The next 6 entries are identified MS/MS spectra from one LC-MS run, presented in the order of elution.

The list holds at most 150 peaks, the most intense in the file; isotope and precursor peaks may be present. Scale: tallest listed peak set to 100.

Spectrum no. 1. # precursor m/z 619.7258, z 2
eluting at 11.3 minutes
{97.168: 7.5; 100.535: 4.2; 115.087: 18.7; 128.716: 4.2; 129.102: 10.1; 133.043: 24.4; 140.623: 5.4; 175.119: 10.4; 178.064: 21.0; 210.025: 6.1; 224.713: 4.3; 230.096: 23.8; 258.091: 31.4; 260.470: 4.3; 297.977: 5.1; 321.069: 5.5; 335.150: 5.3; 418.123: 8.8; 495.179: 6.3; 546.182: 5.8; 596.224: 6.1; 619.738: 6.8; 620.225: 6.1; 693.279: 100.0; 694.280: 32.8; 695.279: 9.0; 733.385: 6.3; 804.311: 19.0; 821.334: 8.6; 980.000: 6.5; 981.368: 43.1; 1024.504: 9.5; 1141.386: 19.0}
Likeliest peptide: PC(cam)C(cam)QPTC(cam)C(cam)R (90%)
Theoretical neutral mass: 1237.4461 Da
Intensity explained: 74%
Bond coverage: 8 of 8
Assignments: 175.119 [y1], 335.150 [y2], 495.179 [y3], 596.224 [y4], 693.279 [y5], 821.334 [y6], 981.368 [y7], 1141.386 [y8], 258.091 [b2], 418.123 [b3], 546.182 [b4], 804.311 [y6-NH3], 230.096 [a2], 321.069 [int. C(cam)C(cam)], 133.043 [C(cam) immonium], 694.280 [y5 iso1], 695.279 [y5 iso2]

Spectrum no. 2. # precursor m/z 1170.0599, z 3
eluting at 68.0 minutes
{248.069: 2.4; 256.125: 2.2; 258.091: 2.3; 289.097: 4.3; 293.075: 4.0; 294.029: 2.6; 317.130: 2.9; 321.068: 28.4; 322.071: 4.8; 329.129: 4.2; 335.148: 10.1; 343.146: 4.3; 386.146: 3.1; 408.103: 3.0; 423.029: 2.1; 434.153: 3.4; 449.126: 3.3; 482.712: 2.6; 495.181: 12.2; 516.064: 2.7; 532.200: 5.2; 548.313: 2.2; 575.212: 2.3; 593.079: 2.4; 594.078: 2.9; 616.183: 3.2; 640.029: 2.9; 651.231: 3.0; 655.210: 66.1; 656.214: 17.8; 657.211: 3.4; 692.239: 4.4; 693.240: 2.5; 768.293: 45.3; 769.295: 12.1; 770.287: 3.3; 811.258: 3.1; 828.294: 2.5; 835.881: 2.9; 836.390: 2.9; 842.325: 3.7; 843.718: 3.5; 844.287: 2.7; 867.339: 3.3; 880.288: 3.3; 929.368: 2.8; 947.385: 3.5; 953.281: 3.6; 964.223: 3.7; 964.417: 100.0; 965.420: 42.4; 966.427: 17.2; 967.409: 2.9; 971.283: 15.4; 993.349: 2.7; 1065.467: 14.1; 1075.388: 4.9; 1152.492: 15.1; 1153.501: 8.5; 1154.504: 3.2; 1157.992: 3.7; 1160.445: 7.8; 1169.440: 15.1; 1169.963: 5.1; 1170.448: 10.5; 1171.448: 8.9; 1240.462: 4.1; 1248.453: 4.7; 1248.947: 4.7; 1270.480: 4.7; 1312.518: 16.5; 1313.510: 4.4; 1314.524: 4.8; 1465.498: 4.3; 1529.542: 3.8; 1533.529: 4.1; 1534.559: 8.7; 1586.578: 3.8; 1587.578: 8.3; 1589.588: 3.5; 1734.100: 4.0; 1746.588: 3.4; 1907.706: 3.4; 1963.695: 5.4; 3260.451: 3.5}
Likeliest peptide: VGC(cam)C(cam)SSC(cam)C(cam)PC(cam)C(cam)RGC(cam)C(cam)GGC(cam)C(cam)STPVIC(cam)C(cam)C(cam)R at M+1 (99%)
Theoretical neutral mass: 3506.1673 Da
Intensity explained: 70%
Bond coverage: 14 of 27
Assignments: 335.148 [y2], 495.181 [y3], 655.210 [y4], 768.293 [y5], 964.417 [y7], 482.712 [y7^2], 1065.467 [y8], 1152.492 [y9], 1312.518 [y10], 1586.578 [y13], 1963.695 [y16], 317.130 [b3], 651.231 [b6], 811.258 [b7], 971.283 [b8], 947.385 [y7-NH3], 953.281 [b8-H2O], 248.069 [int. C(cam)S], 258.091 [int. C(cam)P], 293.075 [int. C(cam)C(cam)-CO], 321.068 [int. C(cam)C(cam)], 408.103 [int. C(cam)C(cam)S], 434.153 [int. IC(cam)C(cam)], 322.071 [int. C(cam)C(cam) iso1], 656.214 [y4 iso1], 657.211 [y4 iso2], 769.295 [y5 iso1], 965.420 [y7 iso1], 966.427 [y7 iso2], 1153.501 [y9 iso1], 1154.504 [y9 iso2], 1313.510 [y10 iso1], 1314.524 [y10 iso2], 1587.578 [y13 iso1]

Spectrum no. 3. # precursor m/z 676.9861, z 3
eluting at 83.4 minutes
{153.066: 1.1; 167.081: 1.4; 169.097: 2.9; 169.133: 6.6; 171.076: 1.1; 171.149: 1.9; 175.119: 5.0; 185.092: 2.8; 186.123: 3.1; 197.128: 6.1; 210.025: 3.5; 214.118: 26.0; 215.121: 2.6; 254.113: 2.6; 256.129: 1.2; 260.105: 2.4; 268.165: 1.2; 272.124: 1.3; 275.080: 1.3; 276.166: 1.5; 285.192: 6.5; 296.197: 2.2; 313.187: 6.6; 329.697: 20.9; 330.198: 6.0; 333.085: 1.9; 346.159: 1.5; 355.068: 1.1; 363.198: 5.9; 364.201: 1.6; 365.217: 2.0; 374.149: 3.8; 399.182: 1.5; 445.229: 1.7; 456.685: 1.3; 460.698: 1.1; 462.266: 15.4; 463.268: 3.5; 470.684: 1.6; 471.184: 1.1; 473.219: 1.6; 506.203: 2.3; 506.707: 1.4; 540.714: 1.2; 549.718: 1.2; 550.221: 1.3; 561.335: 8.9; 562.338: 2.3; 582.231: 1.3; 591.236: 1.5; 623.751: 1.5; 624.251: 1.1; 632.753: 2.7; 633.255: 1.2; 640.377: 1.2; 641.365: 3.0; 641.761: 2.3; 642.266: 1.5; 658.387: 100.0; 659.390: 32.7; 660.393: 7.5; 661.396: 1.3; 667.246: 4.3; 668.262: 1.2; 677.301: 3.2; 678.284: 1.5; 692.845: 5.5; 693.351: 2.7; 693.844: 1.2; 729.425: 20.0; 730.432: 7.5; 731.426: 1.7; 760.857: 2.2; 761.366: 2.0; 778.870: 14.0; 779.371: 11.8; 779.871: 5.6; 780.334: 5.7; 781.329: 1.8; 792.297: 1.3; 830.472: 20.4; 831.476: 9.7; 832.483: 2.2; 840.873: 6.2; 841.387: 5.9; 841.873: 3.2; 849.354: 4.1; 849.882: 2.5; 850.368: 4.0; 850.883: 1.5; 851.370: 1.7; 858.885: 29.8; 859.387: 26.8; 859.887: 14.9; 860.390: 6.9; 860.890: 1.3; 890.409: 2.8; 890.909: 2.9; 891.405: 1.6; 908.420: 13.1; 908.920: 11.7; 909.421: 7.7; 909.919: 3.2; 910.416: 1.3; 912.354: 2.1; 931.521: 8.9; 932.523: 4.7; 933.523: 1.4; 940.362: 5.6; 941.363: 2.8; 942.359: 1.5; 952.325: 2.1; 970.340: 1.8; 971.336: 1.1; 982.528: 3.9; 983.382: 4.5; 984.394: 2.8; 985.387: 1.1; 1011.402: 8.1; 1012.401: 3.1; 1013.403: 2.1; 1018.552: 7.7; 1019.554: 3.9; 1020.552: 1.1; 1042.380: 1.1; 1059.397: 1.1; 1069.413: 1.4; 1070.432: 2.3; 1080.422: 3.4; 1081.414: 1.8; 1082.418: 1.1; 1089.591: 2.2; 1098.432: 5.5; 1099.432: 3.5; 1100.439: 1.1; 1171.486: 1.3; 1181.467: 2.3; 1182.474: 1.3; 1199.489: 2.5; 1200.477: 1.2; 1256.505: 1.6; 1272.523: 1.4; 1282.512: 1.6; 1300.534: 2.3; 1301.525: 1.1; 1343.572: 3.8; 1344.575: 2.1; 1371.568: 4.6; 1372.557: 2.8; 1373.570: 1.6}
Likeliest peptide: GGVVC(cam)GDLC(cam)ASTTAPVVSTR with a sodium ion in place of a proton (+21.982 Da) (unlocalised) (90%)
Assignments: 175.119 [y1], 276.166 [y2], 363.198 [y3], 462.266 [y4], 561.335 [y5], 658.387 [y6], 329.697 [y6^2], 729.425 [y7], 365.217 [y7^2], 830.472 [y8], 931.521 [y9], 1018.552 [y10], 1089.591 [y11], 778.870 [y15^2], 858.885 [y16^2], 908.420 [y17^2], 214.118 [b3], 313.187 [b4], 473.219 [b5], 667.246 [b7], 780.334 [b8], 940.362 [b9], 1011.402 [b10], 1098.432 [b11], 1199.489 [b12], 1300.534 [b13], 1371.568 [b14], 640.377 [y6-H2O], 641.365 [y6-NH3], 849.882 [y16-H2O^2], 850.368 [y16-NH3^2], 1080.422 [b11-H2O], 1181.467 [b12-H2O], 1282.512 [b13-H2O], 186.123 [a3], 285.192 [a4], 1070.432 [a11], 1171.486 [a12], 1343.572 [a14], 169.097 [int. AP], 169.133 [int. PV-CO], 197.128 [int. PV], 260.105 [int. VC(cam)], 268.165 [int. APV], 296.197 [int. PVV], 355.068 [int. C(cam)GD(na)], 215.121 [b3 iso1], 330.198 [y6^2 iso1], 364.201 [y3 iso1], 463.268 [y4 iso1], 562.338 [y5 iso1], 659.390 [y6 iso1], 660.393 [y6 iso2], 661.396 [y6 iso3], 730.432 [y7 iso1], 779.371 [y15^2 iso1], 779.871 [y15^2 iso2], 831.476 [y8 iso1], 832.483 [y8 iso2], 859.387 [y16^2 iso1], 859.887 [y16^2 iso2], 860.390 [y16^2 iso3], 908.920 [y17^2 iso1], 909.421 [y17^2 iso2], 909.919 [y17^2 iso3], 932.523 [y9 iso1], 933.523 [y9 iso2], 941.363 [b9 iso1], 942.359 [b9 iso2], 1012.401 [b10 iso1], 1013.403 [b10 iso2], 1019.554 [y10 iso1], 1020.552 [y10 iso2], 1099.432 [b11 iso1], 1100.439 [b11 iso2], 1182.474 [b12-H2O iso1], 1344.575 [a14 iso1]

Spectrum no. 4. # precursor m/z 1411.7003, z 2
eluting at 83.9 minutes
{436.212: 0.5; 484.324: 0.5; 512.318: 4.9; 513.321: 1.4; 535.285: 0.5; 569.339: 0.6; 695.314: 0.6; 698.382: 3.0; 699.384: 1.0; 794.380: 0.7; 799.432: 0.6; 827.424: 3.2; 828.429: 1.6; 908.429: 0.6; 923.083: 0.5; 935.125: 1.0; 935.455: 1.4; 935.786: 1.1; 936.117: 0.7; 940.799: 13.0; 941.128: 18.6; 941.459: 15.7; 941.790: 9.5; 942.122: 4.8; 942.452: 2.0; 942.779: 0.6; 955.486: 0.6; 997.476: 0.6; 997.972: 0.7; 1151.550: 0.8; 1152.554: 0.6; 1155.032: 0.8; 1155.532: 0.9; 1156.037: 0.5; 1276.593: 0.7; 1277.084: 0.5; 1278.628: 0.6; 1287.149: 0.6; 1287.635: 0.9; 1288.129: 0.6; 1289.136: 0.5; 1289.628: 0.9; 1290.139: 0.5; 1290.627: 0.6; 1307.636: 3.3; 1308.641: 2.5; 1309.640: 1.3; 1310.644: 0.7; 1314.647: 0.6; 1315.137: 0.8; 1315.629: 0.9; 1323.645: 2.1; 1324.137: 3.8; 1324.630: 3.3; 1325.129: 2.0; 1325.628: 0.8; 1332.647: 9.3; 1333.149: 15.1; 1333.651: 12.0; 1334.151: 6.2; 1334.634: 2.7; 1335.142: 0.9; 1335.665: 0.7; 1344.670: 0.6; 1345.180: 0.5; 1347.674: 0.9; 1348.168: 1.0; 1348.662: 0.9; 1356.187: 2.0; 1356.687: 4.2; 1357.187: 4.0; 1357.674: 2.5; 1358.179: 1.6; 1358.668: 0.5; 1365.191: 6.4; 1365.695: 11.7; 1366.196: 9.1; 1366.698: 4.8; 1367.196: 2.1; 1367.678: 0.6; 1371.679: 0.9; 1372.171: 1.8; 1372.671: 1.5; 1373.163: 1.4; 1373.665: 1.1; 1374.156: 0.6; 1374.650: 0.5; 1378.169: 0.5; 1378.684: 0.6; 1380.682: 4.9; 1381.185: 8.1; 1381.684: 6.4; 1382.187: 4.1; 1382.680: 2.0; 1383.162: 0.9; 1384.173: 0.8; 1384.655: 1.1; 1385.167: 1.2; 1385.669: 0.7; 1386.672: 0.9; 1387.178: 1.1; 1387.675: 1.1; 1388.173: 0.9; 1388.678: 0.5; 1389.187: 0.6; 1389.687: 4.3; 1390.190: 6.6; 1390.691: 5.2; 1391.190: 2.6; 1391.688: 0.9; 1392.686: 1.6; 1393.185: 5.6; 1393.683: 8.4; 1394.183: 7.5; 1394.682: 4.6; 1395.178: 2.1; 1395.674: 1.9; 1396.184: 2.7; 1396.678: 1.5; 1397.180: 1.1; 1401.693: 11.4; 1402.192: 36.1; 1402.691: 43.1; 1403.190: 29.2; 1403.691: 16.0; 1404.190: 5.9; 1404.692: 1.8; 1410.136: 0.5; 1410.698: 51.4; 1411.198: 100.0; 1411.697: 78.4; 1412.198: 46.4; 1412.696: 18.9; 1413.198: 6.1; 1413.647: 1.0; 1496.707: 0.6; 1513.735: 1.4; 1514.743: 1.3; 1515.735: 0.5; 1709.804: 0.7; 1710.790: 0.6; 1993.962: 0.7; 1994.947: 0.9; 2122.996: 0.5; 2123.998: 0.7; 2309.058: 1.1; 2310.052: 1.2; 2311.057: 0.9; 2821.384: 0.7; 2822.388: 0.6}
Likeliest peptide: RLLEGEEQRLC(cam)EGVGSVNVC(cam)VSSSR at M+2 (99%)
Theoretical neutral mass: 2819.3654 Da
Intensity explained: 65%
Bond coverage: 15 of 24
Assignments: 436.212 [y4], 535.285 [y5], 695.314 [y6], 794.380 [y7], 908.429 [y8], 1151.550 [y11], 1307.636 [y13], 1709.804 [y16], 1993.962 [y18], 997.476 [y18^2], 2122.996 [y19], 2309.058 [y21], 1155.032 [y21^2], 1332.647 [y24^2], 512.318 [b4], 569.339 [b5], 698.382 [b6], 827.424 [b7], 955.486 [b8], 1513.735 [b12], 1323.645 [b24^2], 1324.137 [y24-NH3^2], 1367.678 [b11-NH3], 1496.707 [b12-NH3], 1314.647 [b24-H2O^2], 484.324 [a4], 799.432 [a7], 1401.693 [parent-H2O^2], 1402.192 [parent-NH3^2], 1410.698 [parent^2], 513.321 [b4 iso1], 699.384 [b6 iso1], 828.429 [b7 iso1], 997.972 [y18^2 iso1], 1152.554 [y11 iso1], 1155.532 [y21^2 iso1], 1156.037 [y21^2 iso2], 1308.641 [y13 iso1], 1309.640 [y13 iso2], 1310.644 [y13 iso3], 1324.630 [y24-NH3^2 iso1], 1325.129 [y24-NH3^2 iso2], 1325.628 [y24-NH3^2 iso3], 1333.149 [y24^2 iso1], 1333.651 [y24^2 iso2], 1334.151 [y24^2 iso3], 1402.691 [parent-NH3^2 iso1], 1403.190 [parent-NH3^2 iso2], 1403.691 [parent-NH3^2 iso3], 1411.198 [parent^2 iso1], 1411.697 [parent^2 iso2], 1412.198 [parent^2 iso3], 1514.743 [b12 iso1], 1515.735 [b12 iso2], 2123.998 [y19 iso1], 2310.052 [y21 iso1], 2311.057 [y21 iso2]

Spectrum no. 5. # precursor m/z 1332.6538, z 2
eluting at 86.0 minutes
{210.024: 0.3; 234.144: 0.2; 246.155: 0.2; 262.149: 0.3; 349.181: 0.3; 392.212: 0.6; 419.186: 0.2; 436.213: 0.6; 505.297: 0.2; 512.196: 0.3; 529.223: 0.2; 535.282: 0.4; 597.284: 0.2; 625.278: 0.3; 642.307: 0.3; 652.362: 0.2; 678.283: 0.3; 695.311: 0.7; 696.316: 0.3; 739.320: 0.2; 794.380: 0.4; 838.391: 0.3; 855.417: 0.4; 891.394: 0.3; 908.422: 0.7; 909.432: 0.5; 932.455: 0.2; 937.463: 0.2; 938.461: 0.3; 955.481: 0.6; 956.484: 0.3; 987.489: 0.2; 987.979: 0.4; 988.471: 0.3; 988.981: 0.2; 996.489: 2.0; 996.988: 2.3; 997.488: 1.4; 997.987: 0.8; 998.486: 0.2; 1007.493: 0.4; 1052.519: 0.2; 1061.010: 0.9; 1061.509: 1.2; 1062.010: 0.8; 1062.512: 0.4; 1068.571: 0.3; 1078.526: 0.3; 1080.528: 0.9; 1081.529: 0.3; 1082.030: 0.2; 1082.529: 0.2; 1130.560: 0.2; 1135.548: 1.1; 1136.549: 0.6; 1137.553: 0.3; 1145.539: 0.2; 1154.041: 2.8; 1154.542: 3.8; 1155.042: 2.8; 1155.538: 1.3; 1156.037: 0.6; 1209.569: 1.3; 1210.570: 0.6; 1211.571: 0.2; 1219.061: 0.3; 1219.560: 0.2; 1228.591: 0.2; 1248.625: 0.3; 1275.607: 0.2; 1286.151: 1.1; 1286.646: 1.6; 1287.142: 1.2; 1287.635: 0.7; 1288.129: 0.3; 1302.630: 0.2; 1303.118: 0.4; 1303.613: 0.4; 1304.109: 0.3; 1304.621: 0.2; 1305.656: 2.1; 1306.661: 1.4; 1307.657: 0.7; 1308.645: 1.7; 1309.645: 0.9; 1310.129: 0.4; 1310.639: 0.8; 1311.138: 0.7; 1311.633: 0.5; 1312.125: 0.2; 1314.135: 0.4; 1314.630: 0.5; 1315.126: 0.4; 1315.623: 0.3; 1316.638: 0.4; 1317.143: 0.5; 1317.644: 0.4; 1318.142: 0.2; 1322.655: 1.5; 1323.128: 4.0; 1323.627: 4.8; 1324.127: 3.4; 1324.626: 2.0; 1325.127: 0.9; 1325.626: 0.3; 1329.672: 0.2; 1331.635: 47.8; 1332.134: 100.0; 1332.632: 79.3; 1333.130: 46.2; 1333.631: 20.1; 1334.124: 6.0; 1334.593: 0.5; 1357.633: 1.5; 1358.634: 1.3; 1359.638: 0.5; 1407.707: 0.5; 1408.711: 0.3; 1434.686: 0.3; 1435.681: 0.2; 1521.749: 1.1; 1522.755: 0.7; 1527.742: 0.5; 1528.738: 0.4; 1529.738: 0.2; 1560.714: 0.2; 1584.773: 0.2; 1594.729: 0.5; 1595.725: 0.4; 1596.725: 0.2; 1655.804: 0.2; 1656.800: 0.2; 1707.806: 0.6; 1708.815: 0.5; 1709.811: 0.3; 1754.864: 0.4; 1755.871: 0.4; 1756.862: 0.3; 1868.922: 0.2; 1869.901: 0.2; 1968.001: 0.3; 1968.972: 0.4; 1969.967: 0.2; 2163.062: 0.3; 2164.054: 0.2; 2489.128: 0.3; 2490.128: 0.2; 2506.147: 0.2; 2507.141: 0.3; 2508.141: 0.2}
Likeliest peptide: LLEGEEQRLC(cam)EGIGAVNVC(cam)VSSSR at M+2 (99%)
Theoretical neutral mass: 2661.2850 Da
Intensity explained: 16%
Bond coverage: 19 of 23
Assignments: 262.149 [y2], 349.181 [y3], 436.213 [y4], 535.282 [y5], 695.311 [y6], 794.380 [y7], 908.422 [y8], 1007.493 [y9], 1078.526 [y10], 1135.548 [y11], 1248.625 [y12], 1305.656 [y13], 1434.686 [y14], 1594.729 [y15], 1707.806 [y16], 932.455 [y17^2], 996.489 [y18^2], 1061.010 [y19^2], 1154.041 [y21^2], 955.481 [b8], 1068.571 [b9], 1228.591 [b10], 1357.633 [b11], 1527.742 [b13], 1584.773 [b14], 1655.804 [b15], 1754.864 [b16], 1868.922 [b17], 1968.001 [b18], 419.186 [y4-NH3], 678.283 [y6-NH3], 891.394 [y8-NH3], 987.489 [y18-H2O^2], 987.979 [y18-NH3^2], 1145.539 [y21-NH3^2], 1209.569 [y22-H2O^2], 937.463 [b8-H2O], 938.461 [b8-NH3], 1322.655 [parent-H2O^2], 1323.128 [parent-NH3^2], 696.316 [y6 iso1], 909.432 [y8 iso1], 956.484 [b8 iso1], 988.471 [y18-NH3^2 iso1], 988.981 [y18-NH3^2 iso2], 996.988 [y18^2 iso1], 997.488 [y18^2 iso2], 997.987 [y18^2 iso3], 1061.509 [y19^2 iso1], 1062.010 [y19^2 iso2], 1062.512 [y19^2 iso3], 1136.549 [y11 iso1], 1137.553 [y11 iso2], 1154.542 [y21^2 iso1], 1155.042 [y21^2 iso2], 1155.538 [y21^2 iso3], 1306.661 [y13 iso1], 1307.657 [y13 iso2], 1323.627 [parent-NH3^2 iso1], 1324.127 [parent-NH3^2 iso2], 1324.626 [parent-NH3^2 iso3], 1358.634 [b11 iso1], 1359.638 [b11 iso2], 1435.681 [y14 iso1], 1528.738 [b13 iso1], 1529.738 [b13 iso2], 1595.725 [y15 iso1], 1596.725 [y15 iso2], 1656.800 [b15 iso1], 1708.815 [y16 iso1], 1709.811 [y16 iso2], 1755.871 [b16 iso1], 1756.862 [b16 iso2]

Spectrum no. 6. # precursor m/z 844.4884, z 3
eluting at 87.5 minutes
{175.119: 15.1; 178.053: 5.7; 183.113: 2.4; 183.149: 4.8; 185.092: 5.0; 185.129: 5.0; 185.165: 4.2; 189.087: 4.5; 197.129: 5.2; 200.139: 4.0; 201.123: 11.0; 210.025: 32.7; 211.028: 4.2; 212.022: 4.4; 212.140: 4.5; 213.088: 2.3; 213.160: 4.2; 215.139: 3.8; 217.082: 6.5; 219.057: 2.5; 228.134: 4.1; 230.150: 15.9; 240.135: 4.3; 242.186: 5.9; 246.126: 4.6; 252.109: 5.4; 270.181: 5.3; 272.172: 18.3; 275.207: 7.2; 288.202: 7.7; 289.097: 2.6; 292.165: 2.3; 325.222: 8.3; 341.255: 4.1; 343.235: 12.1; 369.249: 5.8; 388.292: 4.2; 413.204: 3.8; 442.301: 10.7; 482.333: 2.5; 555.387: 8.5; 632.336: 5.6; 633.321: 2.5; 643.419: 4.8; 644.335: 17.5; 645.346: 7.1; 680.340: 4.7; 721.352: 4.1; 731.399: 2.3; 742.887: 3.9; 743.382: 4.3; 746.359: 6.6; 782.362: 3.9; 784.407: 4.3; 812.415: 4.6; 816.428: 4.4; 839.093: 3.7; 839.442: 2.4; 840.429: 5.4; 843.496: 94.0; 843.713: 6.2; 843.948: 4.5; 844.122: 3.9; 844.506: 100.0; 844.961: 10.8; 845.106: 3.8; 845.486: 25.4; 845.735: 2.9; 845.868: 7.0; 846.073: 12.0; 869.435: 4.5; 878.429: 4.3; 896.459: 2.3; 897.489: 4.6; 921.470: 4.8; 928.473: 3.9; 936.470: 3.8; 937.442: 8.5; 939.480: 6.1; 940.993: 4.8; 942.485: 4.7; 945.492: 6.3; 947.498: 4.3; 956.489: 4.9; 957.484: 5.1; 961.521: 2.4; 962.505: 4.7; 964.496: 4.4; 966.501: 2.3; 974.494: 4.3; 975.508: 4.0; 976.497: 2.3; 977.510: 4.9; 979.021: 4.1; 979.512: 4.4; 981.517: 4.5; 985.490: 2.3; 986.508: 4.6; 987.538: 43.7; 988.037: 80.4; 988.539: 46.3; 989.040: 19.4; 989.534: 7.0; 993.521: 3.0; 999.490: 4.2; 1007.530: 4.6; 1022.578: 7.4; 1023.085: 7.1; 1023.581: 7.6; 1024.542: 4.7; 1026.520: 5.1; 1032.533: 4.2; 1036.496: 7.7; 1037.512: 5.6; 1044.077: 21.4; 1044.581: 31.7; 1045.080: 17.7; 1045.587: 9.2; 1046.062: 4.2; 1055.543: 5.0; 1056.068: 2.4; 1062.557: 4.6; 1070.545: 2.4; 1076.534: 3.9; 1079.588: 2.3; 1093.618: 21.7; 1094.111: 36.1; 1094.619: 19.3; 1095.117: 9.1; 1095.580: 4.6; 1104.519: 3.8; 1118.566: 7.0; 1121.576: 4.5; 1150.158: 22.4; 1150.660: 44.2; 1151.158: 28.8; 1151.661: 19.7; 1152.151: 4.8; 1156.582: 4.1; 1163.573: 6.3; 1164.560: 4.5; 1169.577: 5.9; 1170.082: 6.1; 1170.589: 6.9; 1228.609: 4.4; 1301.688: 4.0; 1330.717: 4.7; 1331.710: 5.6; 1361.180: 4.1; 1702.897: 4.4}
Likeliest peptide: TKLVLPSLISSRIYVVDVGSEPR at M+3 (90%)
Theoretical neutral mass: 2527.4374 Da
Intensity explained: 43%
Bond coverage: 7 of 22
Assignments: 175.119 [y1], 272.172 [y2], 644.335 [y6], 987.538 [y18^2], 1044.077 [y19^2], 1093.618 [y20^2], 1150.158 [y21^2], 230.150 [b2], 343.235 [b3], 442.301 [b4], 555.387 [b5], 840.429 [y8-H2O], 939.480 [y9-H2O], 979.021 [y18-NH3^2], 212.140 [b2-H2O], 325.222 [b3-H2O], 341.255 [int. KLV], 988.037 [y18^2 iso1], 988.539 [y18^2 iso2], 989.040 [y18^2 iso3], 1044.581 [y19^2 iso1], 1045.080 [y19^2 iso2], 1045.587 [y19^2 iso3], 1094.111 [y20^2 iso1], 1094.619 [y20^2 iso2], 1095.117 [y20^2 iso3], 1150.660 [y21^2 iso1], 1151.158 [y21^2 iso2], 1151.661 [y21^2 iso3]

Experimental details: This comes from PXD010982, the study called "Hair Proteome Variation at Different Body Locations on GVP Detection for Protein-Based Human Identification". organism=Homo sapiens. The study examines how the hair proteome varies between body locations (head, arm, pubic) and whether this affects detection of genetically variant peptides used for protein-based human identification. Single one-inch hairs from three individuals, four replicate hairs per body location, were analysed by bottom-up proteomics, including one replicate set prepared by protein/DNA co-extraction. Conditions of this sample: material: hair. Enzymatic digestion was performed using trypsin. Peptides were fragmented with HCD and the spectra were recorded on Q Exactive.